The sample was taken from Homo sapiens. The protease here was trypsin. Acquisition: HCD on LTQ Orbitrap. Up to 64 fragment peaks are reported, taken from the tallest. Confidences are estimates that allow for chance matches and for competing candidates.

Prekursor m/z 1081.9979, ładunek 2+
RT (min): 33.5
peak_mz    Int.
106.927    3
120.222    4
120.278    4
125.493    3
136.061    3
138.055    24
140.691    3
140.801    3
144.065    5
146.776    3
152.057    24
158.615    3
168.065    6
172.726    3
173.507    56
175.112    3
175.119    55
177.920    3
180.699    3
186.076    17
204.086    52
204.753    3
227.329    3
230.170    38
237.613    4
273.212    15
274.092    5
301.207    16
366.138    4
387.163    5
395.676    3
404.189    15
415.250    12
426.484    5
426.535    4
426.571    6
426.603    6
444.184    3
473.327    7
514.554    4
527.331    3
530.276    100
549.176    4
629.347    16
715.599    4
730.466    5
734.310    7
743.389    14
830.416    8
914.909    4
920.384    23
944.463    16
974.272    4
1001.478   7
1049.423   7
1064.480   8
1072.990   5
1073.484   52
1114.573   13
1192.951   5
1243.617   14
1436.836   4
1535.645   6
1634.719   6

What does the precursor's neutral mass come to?
The neutral mass is 2161.981 Da, from (m/z − 1.00728) × 2.

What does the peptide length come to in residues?
17 residues long.

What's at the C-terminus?
Arginine, i.e. R.

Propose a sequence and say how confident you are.
[TMT6plex]-ANDVNSNGIEWSNENDR
Probability correct: 0.99

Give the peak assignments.
175.119	y1
230.170	whole tag
273.212	a1
301.207	b1
387.163	y3-NH3
404.189	y3
415.250	b2
530.276	b3
629.347	b4
734.310	y6
743.389	b5
830.416	b6
920.384	y7
944.463	b7
1001.478	b8
1049.423	y8
1072.990	prec-H2O^2+
1073.484	prec-NH3^2+
1114.573	b9
1243.617	b10

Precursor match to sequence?
The theoretical value, m/z 1081.9986, yields a relative error of -0.7 ppm.

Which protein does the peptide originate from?
cGMP-inhibited 3',5'-cyclic phosphodiesterase 3B (PDE3B, Q13370), residues 909 to 925.

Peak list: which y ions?
y1, y3, y6, y7 and y8.